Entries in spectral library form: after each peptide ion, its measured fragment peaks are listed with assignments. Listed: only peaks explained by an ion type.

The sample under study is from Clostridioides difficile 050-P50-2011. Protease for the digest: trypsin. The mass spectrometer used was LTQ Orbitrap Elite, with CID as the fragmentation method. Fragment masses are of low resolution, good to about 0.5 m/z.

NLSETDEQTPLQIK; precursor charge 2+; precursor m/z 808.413
388.27	7	y3
527.31	8	b5-H2O
598.41	100	y5
599.45	35	y5 iso1
660.34	12	b6
694.98	38	y12^2+
699.42	67	y6
700.48	23	y6 iso1
771.31	14	b7-H2O
789.23	11	b7
799.57	15	p-H2O^2+
827.51	16	y7
900.39	10	b8-NH3
917.40	21	b8
918.49	14	b8 iso1
956.64	19	y8
957.55	8	y8 iso1
1000.54	15	b9-H2O
1001.47	24	b9-NH3
1002.41	9	b9-NH3 iso1
1018.52	73	b9
1019.48	21	b9 iso1
1071.61	20	y9
1172.66	35	y10
1173.66	23	y10 iso1
1228.68	7	b11
1301.77	21	y11
1356.72	19	b12
1357.72	9	b12 iso1
1370.63	7	y12-H2O
1388.70	41	y12
1389.82	20	y12 iso1
1469.72	21	b13
1470.64	8	b13 iso1
Posterior probability: 99%